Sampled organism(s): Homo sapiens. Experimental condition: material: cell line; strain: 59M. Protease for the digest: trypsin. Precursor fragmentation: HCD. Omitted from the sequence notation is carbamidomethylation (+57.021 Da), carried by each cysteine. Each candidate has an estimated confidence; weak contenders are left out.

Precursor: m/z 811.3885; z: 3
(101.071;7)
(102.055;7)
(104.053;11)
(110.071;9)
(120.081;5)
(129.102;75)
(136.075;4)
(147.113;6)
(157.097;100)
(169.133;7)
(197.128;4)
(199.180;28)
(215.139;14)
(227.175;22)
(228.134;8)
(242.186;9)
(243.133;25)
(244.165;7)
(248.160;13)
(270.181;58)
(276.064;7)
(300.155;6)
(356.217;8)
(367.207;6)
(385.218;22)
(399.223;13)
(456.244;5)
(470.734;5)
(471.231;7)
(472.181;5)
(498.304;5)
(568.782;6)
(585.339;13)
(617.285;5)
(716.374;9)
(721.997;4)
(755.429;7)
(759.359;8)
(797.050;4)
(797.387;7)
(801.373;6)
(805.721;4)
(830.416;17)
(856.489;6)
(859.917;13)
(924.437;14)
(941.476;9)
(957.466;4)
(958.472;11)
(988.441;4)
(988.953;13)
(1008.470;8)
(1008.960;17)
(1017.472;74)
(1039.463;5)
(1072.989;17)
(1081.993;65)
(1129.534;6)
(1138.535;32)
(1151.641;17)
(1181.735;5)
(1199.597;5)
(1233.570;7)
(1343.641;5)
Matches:
* [+43.0058]-LLEGEESRLESGMQNMSIHTK 99%
Molecular formula: C99H166N30O37S2; Monoisotopic mass: 2431.1472 Da; Precursor mass error: -1.4 ppm
Fragment assignments:
(101.071;7) immonium Q
(102.055;7) immonium E
(104.053;11) immonium M
(110.071;9) immonium H
(120.081;5) unknown
(129.102;75) a1
(136.075;4) unknown
(147.113;6) y1
(157.097;100) b1
(169.133;7) unknown
(197.128;4) unknown
(199.180;28) unknown
(215.139;14) internal LE-28
(227.175;22) unknown
(228.134;8) unknown
(242.186;9) a2
(243.133;25) internal LE
(244.165;7) unknown
(248.160;13) y2
(270.181;58) b2
(276.064;7) unknown
(300.155;6) internal LEG
(356.217;8) unknown
(367.207;6) y3-18
(385.218;22) y3
(399.223;13) b3
(456.244;5) b4
(470.734;5) y8-18^2+
(471.231;7) y8-17^2+
(472.181;5) unknown
(498.304;5) y4
(568.782;6) unknown
(585.339;13) y5
(617.285;5) y11^2+
(716.374;9) y6
(721.997;4) unknown
(755.429;7) unknown
(759.359;8) y20^3+
(797.050;4) unknown
(797.387;7) unknown
(801.373;6) unknown
(805.721;4) prec-17^3+
(830.416;17) y7
(856.489;6) unknown
(859.917;13) y15^2+
(924.437;14) y16^2+
(941.476;9) unknown
(957.466;4) b8
(958.472;11) y8
(988.441;4) unknown
(988.953;13) y17^2+
(1008.470;8) y18-18^2+
(1008.960;17) y18-17^2+
(1017.472;74) y18^2+
(1039.463;5) unknown
(1072.989;17) y19-18^2+
(1081.993;65) y19^2+
(1129.534;6) unknown
(1138.535;32) y20^2+
(1151.641;17) unknown
(1181.735;5) unknown
(1199.597;5) b10
(1233.570;7) y11
(1343.641;5) b12